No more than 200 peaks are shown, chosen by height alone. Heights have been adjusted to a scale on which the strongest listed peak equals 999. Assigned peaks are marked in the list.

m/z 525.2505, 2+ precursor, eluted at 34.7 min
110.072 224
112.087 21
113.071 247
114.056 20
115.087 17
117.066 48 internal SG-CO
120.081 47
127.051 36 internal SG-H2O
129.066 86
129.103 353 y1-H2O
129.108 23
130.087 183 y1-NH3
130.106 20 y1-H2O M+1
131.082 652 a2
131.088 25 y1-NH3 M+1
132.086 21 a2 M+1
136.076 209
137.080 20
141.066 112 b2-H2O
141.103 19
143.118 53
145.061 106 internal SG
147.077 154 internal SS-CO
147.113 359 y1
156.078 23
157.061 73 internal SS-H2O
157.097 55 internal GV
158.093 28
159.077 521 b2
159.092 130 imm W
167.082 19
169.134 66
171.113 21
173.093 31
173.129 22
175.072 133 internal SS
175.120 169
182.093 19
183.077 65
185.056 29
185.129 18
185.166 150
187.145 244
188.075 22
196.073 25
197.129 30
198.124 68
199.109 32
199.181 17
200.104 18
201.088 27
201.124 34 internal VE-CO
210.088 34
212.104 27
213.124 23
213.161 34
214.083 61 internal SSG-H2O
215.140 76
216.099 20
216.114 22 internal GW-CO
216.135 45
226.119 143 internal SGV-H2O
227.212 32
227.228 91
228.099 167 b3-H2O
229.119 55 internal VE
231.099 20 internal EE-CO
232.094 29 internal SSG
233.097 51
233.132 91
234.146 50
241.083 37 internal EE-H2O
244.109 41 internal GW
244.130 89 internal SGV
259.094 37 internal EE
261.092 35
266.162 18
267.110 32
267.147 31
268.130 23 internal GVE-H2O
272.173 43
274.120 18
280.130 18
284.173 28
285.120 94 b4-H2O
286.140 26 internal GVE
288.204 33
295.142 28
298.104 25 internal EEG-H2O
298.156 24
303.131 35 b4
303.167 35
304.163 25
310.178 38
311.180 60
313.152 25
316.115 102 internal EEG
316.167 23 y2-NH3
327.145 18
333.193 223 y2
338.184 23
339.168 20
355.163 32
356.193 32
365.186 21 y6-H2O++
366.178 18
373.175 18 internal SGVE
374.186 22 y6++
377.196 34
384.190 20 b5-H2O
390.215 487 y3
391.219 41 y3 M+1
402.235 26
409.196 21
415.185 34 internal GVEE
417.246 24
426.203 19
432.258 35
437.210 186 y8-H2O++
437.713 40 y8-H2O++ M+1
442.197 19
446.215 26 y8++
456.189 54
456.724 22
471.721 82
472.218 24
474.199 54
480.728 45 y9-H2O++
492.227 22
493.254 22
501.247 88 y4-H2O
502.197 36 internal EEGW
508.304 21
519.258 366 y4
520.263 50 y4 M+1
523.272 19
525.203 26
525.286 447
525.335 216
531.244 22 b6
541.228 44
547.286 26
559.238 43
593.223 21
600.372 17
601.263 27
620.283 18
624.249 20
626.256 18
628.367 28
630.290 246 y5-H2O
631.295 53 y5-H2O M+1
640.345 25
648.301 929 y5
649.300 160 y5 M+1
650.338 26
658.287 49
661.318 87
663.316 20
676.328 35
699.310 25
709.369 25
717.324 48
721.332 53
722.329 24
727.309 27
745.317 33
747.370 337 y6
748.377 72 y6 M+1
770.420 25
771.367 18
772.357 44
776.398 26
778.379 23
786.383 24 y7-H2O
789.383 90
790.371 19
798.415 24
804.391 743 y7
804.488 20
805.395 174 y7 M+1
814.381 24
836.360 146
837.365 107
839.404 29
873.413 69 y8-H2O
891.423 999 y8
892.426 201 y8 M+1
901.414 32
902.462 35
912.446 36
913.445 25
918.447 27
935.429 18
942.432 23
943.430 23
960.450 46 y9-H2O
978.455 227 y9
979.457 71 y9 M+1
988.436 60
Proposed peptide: ASSGVEEGWK (almost certain)
Mods: none
Calculated monoisotopic mass: 1048.4825 Da
Error: +3.7 ppm
Explained intensity: 62%
Bonds covered: 9 of 9
Source protein: NADH-ubiquinone oxidoreductase 75 kDa subunit, mitochondrial (ndufs1, Q5RKM2)
Residues whose order the peaks leave open: none

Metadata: The sample was sourced from Danio rerio. Proteins were digested with trypsin. Ions fragmented via HCD.